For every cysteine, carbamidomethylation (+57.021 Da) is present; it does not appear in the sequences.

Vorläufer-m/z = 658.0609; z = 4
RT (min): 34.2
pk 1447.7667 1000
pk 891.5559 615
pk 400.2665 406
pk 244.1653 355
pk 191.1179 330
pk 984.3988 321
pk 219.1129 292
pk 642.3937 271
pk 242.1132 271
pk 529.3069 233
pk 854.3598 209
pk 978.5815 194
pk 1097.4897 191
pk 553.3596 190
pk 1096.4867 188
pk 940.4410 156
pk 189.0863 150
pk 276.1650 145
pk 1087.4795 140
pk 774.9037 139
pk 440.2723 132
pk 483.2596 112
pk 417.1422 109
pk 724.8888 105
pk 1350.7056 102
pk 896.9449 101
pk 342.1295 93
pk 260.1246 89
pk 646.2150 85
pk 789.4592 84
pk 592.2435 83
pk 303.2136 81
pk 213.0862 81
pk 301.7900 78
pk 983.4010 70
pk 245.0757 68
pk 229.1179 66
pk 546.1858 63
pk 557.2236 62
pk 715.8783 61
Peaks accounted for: b2 (189.09) | AF-CO internal (191.12) | PD internal (213.09) | AF internal (219.11) | b3-H2O (242.11) | DE internal (245.08) | b3 (260.12) | y2 (303.21) | PDE internal (342.13) | GPM[Oxidation]D internal (417.14) | y3 (440.27) | y12+++ (483.26) | y4 (553.36) | PDEQS internal (557.22) | y12-NH3++ (715.88) | y13++ (774.90) | y7 (891.56) | y15++ (896.94) | y8 (978.58) | y11 (1350.71) | y12 (1447.77)
Candidate: STAFEGPM[Oxidation]DETPDEQSPQILHRK - almost certain
Mass error: +0.7 ppm | Matched intensity: 57% | Bond coverage: 11 of 22 | Protein: Globin-sensor domain-containing protein (SMACR_00294, A0A8S9A5U9) | Organism: Sordaria macrospora

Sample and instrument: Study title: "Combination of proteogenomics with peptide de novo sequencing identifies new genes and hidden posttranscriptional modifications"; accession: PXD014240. The sample comes from Sordaria macrospora. Sample conditions: strain: R19027 (wild type); genotype: wild type; genome: PRJNA391581; material: mycelium; time: 7 days; medium: BMM liquid medium; method: trypsin digestion, pH 8. Protein cleavage by trypsin.